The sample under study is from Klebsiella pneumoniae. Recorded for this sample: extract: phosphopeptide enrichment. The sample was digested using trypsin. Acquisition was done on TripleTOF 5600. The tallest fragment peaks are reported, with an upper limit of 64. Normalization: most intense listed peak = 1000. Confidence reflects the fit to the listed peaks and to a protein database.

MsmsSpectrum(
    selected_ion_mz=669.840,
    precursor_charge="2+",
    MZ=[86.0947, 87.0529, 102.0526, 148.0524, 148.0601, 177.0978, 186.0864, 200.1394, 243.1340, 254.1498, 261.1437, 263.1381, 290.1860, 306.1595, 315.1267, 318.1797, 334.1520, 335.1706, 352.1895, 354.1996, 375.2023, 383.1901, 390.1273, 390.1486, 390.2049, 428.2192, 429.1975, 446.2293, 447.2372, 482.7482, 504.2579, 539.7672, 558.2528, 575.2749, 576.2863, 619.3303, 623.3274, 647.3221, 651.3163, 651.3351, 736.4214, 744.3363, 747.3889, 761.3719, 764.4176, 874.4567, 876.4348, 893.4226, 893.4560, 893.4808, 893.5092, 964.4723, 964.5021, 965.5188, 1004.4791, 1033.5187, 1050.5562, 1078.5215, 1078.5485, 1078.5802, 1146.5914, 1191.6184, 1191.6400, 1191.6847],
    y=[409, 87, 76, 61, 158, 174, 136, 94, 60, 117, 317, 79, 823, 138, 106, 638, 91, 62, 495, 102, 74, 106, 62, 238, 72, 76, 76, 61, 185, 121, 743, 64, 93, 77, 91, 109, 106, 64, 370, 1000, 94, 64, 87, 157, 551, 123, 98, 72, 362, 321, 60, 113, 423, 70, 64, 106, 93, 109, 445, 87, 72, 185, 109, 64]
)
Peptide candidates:
  (+57.02)-FLWFIEANIE 0.65
  another sequence or form 0.35
Neutral mass: 1337.665 Da
Annotated peaks:
| m/z | ion |
|---|---|
| 86.0947 | immonium L/I |
| 148.0601 | y1 |
| 186.0864 | int(AN) |
| 243.1340 | y2-H2O |
| 261.1437 | y2 |
| 290.1860 | a2 |
| 318.1797 | b2 |
| 390.2049 | int(FIE) |
| 428.2192 | y4-H2O |
| 429.1975 | y4-NH3 |
| 446.2293 | y4 |
| 447.2372 | int(LWF) |
| 504.2579 | b3 |
| 575.2749 | y5 |
| 576.2863 | int(WFIE) |
| 651.3351 | b4 |
| 736.4214 | a5 |
| 764.4176 | b5 |
| 893.4560 | b6 |
| 964.5021 | b7 |
| 1004.4791 | y8-NH3 |
| 1078.5485 | b8 |
| 1191.6184 | b9 |